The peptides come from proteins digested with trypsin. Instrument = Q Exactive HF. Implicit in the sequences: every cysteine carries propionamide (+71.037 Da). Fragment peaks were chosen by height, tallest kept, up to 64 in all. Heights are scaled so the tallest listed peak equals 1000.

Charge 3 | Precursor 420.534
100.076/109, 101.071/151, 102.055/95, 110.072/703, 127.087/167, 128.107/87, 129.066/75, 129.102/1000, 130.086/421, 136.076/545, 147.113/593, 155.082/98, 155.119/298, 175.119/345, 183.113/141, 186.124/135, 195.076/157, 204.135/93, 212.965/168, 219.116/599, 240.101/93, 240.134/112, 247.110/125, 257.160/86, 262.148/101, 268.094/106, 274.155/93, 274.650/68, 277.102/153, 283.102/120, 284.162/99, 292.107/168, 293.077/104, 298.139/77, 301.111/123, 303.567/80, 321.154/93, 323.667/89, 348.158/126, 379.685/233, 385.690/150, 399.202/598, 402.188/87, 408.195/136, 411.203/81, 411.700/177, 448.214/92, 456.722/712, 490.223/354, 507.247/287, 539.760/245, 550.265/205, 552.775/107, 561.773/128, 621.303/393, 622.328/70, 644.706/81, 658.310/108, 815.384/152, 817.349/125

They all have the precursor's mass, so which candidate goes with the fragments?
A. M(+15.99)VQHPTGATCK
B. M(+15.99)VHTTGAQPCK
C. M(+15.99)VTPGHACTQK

C; M(+15.99)VTPGHACTQK. The counts of b and y ions that match are 5 for A, 4 for B and 10 for C.

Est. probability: 99%
Interpreted peaks:
immonium Q	101.07
immonium H	110.07
y1-H2O	129.10
y1-NH3	130.09
y1	147.11
b2-CH4SO	183.11
a2	219.12
b2	247.11
y2-H2O	257.16
b3-CH4SO	284.16
b3	348.16
y6++	379.69
prec-CH4SO+++	399.20
y7++	408.20
y8-NH3++	448.21
y8++	456.72
y9++	507.25
y4	550.27
y5	621.30
y7	815.38